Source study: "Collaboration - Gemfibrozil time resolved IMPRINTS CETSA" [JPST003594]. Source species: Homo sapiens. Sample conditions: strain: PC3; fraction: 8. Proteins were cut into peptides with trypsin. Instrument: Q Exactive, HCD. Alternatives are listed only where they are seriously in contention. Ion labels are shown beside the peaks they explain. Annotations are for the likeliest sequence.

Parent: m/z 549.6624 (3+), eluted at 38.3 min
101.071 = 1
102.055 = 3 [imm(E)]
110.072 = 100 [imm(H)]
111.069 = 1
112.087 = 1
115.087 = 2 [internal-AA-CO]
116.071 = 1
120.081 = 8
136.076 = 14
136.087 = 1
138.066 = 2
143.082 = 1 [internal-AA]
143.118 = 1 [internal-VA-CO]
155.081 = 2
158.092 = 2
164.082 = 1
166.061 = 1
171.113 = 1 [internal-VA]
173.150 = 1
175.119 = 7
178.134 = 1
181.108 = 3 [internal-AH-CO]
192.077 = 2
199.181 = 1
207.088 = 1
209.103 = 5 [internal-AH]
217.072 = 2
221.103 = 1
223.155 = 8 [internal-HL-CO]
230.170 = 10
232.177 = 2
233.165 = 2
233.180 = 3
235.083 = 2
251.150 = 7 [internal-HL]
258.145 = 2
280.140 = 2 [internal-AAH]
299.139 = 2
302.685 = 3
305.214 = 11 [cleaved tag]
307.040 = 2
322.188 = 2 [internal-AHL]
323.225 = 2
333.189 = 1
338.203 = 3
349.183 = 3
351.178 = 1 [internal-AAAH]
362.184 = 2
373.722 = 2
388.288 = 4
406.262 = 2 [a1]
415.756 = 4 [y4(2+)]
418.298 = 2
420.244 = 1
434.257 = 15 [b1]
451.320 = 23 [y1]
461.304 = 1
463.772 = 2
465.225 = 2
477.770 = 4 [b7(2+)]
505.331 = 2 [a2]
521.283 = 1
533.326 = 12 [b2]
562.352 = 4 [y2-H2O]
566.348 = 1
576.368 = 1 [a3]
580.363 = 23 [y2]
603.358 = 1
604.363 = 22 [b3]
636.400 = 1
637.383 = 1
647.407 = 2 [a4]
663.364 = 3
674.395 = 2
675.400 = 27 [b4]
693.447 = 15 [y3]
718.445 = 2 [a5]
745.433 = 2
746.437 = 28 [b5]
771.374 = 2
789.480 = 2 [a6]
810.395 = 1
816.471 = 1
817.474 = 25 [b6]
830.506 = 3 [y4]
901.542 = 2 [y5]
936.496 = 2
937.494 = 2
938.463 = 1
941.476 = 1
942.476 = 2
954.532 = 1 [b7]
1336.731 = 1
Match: [+304.2071]-EVAAAAHLEK[+304.2071] [0.99]
PTMs: a TMTpro tag on the N-terminus and a TMTpro tag on K10; Chemical formula: C61[13C]14H125N15[15N]4O21; Calculated mass: 1645.9649 Da; Share of listed intensity explained: 74%; Cleavages seen: 9 of 9; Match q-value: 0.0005; Protein's organism: Homo sapiens; Neutral mass: 1645.965 Da